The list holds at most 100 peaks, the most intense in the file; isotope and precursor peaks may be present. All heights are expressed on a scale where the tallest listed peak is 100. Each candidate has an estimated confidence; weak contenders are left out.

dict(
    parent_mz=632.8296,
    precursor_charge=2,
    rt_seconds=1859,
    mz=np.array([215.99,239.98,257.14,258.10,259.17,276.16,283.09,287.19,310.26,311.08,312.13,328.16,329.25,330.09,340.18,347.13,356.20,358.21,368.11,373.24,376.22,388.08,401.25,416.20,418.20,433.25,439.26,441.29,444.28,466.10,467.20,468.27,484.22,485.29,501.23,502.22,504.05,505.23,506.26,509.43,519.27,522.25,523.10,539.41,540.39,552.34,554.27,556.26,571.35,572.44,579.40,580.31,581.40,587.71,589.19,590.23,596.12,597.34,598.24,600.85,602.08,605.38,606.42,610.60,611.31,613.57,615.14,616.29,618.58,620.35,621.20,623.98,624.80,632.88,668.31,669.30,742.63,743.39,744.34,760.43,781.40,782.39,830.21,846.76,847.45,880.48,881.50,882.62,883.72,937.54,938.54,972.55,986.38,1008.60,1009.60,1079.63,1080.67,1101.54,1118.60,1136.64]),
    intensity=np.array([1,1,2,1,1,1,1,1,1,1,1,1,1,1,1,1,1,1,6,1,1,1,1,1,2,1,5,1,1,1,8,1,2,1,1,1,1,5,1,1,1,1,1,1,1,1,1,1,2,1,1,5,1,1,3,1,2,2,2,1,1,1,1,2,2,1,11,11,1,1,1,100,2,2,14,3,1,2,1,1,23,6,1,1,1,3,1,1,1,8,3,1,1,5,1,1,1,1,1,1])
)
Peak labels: 505.23 (y5), 668.31 (y6 +Y), 781.40 (y7 +I), 880.48 (y8 +V), 937.54 (y9 +G), 1008.60 (y10 +A), 484.22 (b6), 597.34 (b7 +I), 368.11 (b5-NH3), 467.20 (b6-NH3), 580.31 (b7-NH3), 743.39 (b8-NH3), 623.98 (precursor-H2O++), 468.27 (b6-NH3 isotope), 485.29 (b6 isotope), 506.26 (y5 isotope), 581.40 (b7-NH3 isotope), 669.30 (y6 isotope), 744.34 (b8-NH3 isotope), 782.39 (y7 isotope), 881.50 (y8 isotope), 938.54 (y9 isotope), 1009.60 (y10 isotope)
Candidate sequences:
1. QGAAGVIYSAAEK	0.99
Molecular formula: C55H89N15O19
Matched intensity: 70%
Measured neutral mass: 1263.645 Da
Residues whose order the peaks leave open: Q1-A3, S9-K13

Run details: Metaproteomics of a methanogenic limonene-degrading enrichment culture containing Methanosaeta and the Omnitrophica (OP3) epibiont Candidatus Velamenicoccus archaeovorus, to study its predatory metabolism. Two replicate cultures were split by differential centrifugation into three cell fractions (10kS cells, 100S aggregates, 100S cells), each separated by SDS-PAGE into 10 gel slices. Sample conditions: run type: fraction series; organism: Methanosaeta and Candidatus Velamenicoccus archaeovorus (enrichment culture); material: cells; medium: methanogenic medium with limonene as carbon source; extract: 10 000 S pellet (10kS cells); fraction: gel slice 01. Proteolytic enzyme: trypsin. These are CID spectra acquired on LTQ Orbitrap Velos. MS2 resolution: low (0.5 m/z tolerance).